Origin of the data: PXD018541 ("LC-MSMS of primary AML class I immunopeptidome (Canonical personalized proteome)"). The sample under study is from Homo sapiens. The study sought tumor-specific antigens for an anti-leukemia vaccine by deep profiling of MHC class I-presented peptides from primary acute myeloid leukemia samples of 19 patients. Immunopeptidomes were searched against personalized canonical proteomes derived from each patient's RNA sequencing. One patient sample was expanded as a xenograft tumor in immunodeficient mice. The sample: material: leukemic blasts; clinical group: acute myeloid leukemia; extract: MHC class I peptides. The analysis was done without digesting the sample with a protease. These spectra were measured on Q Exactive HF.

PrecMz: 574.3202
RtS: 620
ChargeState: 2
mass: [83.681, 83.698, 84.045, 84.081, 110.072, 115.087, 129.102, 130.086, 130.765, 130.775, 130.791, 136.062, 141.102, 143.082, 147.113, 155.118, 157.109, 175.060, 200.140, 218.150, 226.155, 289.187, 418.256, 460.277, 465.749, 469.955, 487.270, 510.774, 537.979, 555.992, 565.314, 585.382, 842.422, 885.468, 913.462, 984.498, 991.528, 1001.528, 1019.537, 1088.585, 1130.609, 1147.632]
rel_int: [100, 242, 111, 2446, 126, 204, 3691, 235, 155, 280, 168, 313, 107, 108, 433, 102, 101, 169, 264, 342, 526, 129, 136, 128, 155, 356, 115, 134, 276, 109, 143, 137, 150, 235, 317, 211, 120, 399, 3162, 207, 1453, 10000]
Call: RFREQAAAAK, 90%
Mods: none
Explained intensity: 69%
Bonds covered: 5 of 9
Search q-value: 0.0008
Order not fixed by the main ion series: F2-R3, E4-A7
Labelled peaks: y1 = 147.113 | y2 = 218.150 | y3 = 289.187 | y9 = 991.528 | b3 = 460.277 | b8++ = 465.749 | b9 = 1001.528 | y1-H2O = 129.102 | y1-NH3 = 130.086 | y2-H2O = 200.140 | y9-H2O++ = 487.270 | b7-NH3 = 842.422 | b8-NH3 = 913.462 | b9-NH3 = 984.498 | prec-H2O++ = 565.314 | prec = 1147.632 | E-H2O immonium = 84.045 | K-NH3 immonium = 84.081